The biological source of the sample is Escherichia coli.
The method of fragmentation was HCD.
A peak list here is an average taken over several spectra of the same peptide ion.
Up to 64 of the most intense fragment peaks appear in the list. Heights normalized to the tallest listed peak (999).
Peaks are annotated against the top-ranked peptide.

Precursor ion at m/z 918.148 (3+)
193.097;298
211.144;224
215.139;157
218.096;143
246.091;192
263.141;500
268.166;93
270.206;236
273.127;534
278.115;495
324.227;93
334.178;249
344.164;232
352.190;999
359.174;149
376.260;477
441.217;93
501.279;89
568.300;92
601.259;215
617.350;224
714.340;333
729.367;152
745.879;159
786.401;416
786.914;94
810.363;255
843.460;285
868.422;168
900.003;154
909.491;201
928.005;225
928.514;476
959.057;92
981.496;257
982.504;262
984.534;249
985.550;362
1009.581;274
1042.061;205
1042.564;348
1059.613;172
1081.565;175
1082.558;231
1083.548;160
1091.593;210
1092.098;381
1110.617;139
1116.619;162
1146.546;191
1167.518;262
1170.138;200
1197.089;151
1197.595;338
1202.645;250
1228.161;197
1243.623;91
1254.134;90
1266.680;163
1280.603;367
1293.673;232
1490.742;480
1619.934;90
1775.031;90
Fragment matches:
mz,ion
1775.031,y16
959.057,y18²⁺
1009.581,y19²⁺
1116.619,y21²⁺
1202.645,y23²⁺
1266.680,y25²⁺
278.115,b3
193.097,a2
Proposed sequence: GYGAGN[Deamidated]DVTAAGVFADLLRTLSWKLGV (good, 90%)
PTMs: deamidation on N6
Molecular formula: C125H194N32O38
Monoisotopic mass: 2751.4232 Da
Cleavages seen: 7 of 26
Protein: Bifunctional aspartokinase/homoserine dehydrogenase 1 (thrA, P00561)
Position in protein: 794-820
Species: Escherichia coli